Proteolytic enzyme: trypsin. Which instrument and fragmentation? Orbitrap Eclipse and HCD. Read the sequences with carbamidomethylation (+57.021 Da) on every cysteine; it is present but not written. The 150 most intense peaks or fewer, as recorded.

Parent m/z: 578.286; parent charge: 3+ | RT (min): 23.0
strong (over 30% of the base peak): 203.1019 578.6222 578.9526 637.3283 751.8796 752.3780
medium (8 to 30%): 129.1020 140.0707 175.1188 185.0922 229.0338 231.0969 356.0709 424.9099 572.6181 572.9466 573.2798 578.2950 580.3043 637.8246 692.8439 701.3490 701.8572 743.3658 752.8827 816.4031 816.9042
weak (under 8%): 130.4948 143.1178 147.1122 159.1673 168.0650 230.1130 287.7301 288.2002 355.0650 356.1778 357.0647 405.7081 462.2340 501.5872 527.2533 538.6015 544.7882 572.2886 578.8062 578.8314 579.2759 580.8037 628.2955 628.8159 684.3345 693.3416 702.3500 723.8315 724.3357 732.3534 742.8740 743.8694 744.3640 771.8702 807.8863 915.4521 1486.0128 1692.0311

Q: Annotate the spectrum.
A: 175.1188 [y1+ +R] | 544.7882 [y8++] | 580.3043 [y9++ +A] | 637.3283 [y10++ +N] | 701.3490 [y11++ +Q] | 751.8796 [y12++ +T] | 501.5872 [y12+++] | 816.4031 [y13++ +E] | 231.0969 [b2+ +TE] | 628.8159 [y10-NH3++] | 692.8439 [y11-NH3++] | 742.8740 [y12-H2O++] | 743.3658 [y12-NH3++] | 807.8863 [y13-NH3++] | 628.2955 [b11-H2O++] | 203.1019 [a2+] | 572.2886 [precursor-H2O+++] | 230.1130 [int TQ] | 572.6181 [precursor-H2O+++ isotope] | 580.8037 [y9++ isotope] | 637.8246 [y10++ isotope] | 693.3416 [y11-NH3++ isotope] | 701.8572 [y11++ isotope] | 743.8694 [y12-NH3++ isotope] | 752.3780 [y12++ isotope] | 752.8827 [y12++ 2nd isotope] | 816.9042 [y13++ isotope]

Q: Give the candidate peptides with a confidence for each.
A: TETQNALKEEEERR (confident, 99%)